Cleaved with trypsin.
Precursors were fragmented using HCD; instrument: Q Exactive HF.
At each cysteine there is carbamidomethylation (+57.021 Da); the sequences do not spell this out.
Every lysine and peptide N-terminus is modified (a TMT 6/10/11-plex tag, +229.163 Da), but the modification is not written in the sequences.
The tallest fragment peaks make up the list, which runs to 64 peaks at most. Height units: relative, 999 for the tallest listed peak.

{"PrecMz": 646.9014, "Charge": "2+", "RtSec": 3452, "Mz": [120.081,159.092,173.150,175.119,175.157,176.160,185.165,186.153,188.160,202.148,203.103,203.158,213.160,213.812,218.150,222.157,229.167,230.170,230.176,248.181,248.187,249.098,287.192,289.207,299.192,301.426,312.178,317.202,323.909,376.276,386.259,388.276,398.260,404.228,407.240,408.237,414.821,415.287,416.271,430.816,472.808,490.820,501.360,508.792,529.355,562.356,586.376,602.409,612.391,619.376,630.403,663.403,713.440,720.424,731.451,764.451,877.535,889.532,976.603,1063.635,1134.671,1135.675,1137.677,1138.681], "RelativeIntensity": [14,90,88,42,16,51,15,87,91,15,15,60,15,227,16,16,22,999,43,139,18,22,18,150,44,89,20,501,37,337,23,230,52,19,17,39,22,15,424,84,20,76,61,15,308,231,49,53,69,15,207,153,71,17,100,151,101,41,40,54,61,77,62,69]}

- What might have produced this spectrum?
  1) SVLTTWK	0.99

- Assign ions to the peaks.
  376.276: y1, 562.356: y2, 663.403: y3, 764.451: y4, 877.535: y5, 976.603: y6, 317.202: b1, 416.271: b2, 529.355: b3, 630.403: b4, 731.451: b5, 398.260: b2-H2O, 612.391: b4-H2O, 713.440: b5-H2O, 289.207: a1, 388.276: a2, 501.360: a3, 602.409: a4, 185.165: internal VL-CO, 203.103: internal TT, 213.160: internal VL, 159.092: immonium W, 230.170: whole tag

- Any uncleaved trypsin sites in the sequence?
  No missed sites.

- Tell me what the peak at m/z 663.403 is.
  m/z 663.403: y3, the last 3 residues (TWK), charge 1+.

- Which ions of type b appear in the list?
  b1, b2, b3, b4 and b5.

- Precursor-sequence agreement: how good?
  m/z calculated: 646.9026. Resulting error: -1.8 ppm.